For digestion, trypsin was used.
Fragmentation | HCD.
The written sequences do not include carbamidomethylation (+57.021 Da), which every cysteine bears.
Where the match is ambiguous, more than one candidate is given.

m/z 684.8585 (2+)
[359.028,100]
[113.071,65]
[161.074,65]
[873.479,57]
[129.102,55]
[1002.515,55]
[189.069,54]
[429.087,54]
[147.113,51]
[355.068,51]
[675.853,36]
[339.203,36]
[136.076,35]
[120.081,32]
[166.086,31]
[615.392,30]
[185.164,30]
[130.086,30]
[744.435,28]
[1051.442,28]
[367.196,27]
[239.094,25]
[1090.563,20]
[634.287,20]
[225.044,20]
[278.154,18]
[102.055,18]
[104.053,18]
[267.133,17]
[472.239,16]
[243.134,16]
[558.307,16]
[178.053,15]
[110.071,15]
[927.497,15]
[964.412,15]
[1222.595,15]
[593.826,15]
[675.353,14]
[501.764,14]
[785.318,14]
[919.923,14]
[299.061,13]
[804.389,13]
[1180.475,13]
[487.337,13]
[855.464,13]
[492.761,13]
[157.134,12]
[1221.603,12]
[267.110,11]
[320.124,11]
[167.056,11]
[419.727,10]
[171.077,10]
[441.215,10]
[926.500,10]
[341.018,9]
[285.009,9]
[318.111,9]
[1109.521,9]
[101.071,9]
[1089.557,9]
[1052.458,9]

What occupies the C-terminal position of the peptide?
Lysine, symbol K.

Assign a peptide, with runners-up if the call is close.
(-17.03)-QAALEEEQARLK
Match probability: 99%
Could also be: none

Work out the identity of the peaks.
147.11 is y1 +K, 487.34 is y4 +ARL, 615.39 is y5 +Q, 744.44 is y6 +E, 873.48 is y7 +E, 1002.52 is y8 +E, 501.76 is y8++, 558.31 is y9++ +L, 593.83 is y10++ +A, 367.20 is b4, 1109.52 is b10, 1222.60 is b11 +L, 129.10 is y1-H2O, 130.09 is y1-NH3, 855.46 is y7-H2O, 492.76 is y8-H2O++, 339.20 is a4, 675.85 is precursor-H2O++, 101.07 is imm(Q), 102.06 is imm(E)

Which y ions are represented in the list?
y1, y4, y5, y6, y7, y8, y9 and y10.

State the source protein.
Phosphatidylinositol-binding clathrin assembly protein (PICALM, Q13492), residues 325 to 336.

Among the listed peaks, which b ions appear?
b4, b10 and b11.

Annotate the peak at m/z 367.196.
The signal at m/z 367.196 corresponds to b4, namely the first 4 residues (QAAL), charge 1+.